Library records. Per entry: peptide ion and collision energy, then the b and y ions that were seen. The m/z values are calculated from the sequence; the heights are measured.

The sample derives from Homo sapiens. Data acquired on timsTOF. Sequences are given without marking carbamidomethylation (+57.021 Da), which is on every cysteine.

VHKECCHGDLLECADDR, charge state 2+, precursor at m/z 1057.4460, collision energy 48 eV
991.4513 = 100 (y8)
636.2406 = 73 (y5)
814.3334 = 73 (b6)
1163.4998 = 65 (y10)
1300.5586 = 39 (y11)

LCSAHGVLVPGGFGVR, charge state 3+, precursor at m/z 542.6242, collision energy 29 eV
689.3729 = 100 (y7)
592.3202 = 79 (y6)
725.3399 = 58 (b7)
345.1901 = 39 (y7++)
838.4240 = 33 (b8)
937.4924 = 22 (b9)
535.2987 = 19 (y5)
626.2715 = 18 (b6)
313.6394 = 12 (b6++)
419.7156 = 11 (b8++)
597.8408 = 11 (y12++)
546.2869 = 8 (b11++)
756.8906 = 8 (y15++)
331.2088 = 8 (y3)
394.7243 = 8 (y8++)
469.2498 = 8 (b9++)
676.8753 = 7 (y14++)
569.2501 = 7 (b5)
901.5254 = 7 (y9)
478.2773 = 7 (y4)
788.4413 = 7 (y8)
361.1540 = 6 (b3)
363.1736 = 6 (b7++)
432.1911 = 5 (b4)
648.3319 = 5 (b13++)
274.1220 = 3 (b2)
1057.6152 = 1 (y11)
726.3768 = 1 (b15++)

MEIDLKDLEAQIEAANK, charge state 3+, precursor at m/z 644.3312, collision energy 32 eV
532.2725 = 100 (y5)
665.3541 = 74 (y12++)
387.2112 = 66 (y7++)
602.2854 = 59 (b5)
332.1928 = 58 (y3)
645.3566 = 58 (y6)
643.8185 = 57 (b11++)
261.0904 = 55 (b2)
845.4073 = 54 (b7)
835.9516 = 52 (y15++)
721.8961 = 47 (y13++)
900.4729 = 45 (y16++)
730.3804 = 37 (b6)
973.4949 = 36 (y9)
261.1557 = 31 (y2)
403.2299 = 30 (y4)
958.4914 = 19 (b8)
844.4523 = 16 (y8)